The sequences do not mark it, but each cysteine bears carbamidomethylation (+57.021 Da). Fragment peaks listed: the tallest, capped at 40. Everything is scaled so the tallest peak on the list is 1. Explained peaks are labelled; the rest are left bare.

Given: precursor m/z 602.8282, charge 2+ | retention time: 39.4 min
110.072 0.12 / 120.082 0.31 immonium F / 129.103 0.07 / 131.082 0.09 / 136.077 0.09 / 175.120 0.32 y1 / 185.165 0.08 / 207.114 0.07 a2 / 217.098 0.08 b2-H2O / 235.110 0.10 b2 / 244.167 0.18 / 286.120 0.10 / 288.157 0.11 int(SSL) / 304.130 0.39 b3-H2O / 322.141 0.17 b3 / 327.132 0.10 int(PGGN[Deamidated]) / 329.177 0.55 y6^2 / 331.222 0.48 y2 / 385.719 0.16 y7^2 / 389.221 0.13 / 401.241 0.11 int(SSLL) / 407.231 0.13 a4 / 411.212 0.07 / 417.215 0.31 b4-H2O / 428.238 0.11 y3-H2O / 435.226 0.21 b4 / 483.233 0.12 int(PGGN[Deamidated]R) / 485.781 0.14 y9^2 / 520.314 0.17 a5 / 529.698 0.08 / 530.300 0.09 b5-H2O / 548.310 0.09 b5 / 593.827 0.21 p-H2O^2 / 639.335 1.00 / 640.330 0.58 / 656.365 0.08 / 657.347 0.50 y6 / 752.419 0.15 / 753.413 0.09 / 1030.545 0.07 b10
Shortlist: {"FSSLLPGGN[Deamidated]RR": "confident, 99%"}
Molecular formula: C52H85N17O16; Calculated mass: 1203.6360 Da; Precursor mass error: +4.8 ppm; Cleavages seen: 6 of 10; Species: Homo sapiens; Observed mass: 1203.642 Da; Residues the ladder does not order: F1-S2, P6-N9

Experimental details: Source species: Homo sapiens. Protease used: trypsin. Fragmentation technique: HCD.